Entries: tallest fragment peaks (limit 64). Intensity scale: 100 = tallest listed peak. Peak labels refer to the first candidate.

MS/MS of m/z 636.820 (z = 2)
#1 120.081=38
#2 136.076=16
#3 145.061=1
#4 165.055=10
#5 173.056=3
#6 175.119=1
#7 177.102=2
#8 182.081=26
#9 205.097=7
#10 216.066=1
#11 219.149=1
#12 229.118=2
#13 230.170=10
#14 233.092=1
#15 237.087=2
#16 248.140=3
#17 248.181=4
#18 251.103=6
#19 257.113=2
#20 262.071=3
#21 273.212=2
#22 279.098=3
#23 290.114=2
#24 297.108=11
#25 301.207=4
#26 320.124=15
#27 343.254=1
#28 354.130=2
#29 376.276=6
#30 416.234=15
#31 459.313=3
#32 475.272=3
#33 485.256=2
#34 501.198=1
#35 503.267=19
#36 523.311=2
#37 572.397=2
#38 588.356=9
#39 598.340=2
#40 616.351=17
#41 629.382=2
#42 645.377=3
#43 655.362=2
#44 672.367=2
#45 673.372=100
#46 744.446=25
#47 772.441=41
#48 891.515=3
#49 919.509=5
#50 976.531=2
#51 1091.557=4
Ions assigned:
120.081 → immonium F
136.076 → immonium Y
145.061 → int. GD-CO
173.056 → int. GD
177.102 → int. FG-CO
182.081 → y1
205.097 → int. FG
230.170 → intact tag
273.212 → a1
279.098 → y2-H2O
297.108 → y2
301.207 → b1
320.124 → int. FGD
354.130 → y3
416.234 → b2
475.272 → a3
485.256 → b3-H2O
501.198 → y4
503.267 → b3
588.356 → a4
598.340 → b4-H2O
616.351 → b4
645.377 → a5
655.362 → b5-H2O
673.372 → b5
744.446 → a6
772.441 → b6
891.515 → a7
919.509 → b7
976.531 → b8
1091.557 → b9
Sequences that fit: {"[+229.1629]-ADSLGVFGDY": "99%"}
Explained intensity: 88%
Bonds covered: 9 of 9
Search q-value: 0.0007
Precursor neutral mass: 1271.625 Da

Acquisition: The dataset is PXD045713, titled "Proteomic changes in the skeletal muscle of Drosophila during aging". The specimen is from Drosophila melanogaster. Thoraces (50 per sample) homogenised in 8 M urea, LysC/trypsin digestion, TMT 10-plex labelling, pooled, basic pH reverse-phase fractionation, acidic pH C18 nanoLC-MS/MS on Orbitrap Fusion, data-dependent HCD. Sample conditions: run type: fraction series; strain: w1118; material: thorax (skeletal muscle), male; mixed conditions: age 1 week and 8 weeks; fraction: 15. Digested with trypsin. Note that the data were acquired on Orbitrap Fusion with HCD fragmentation.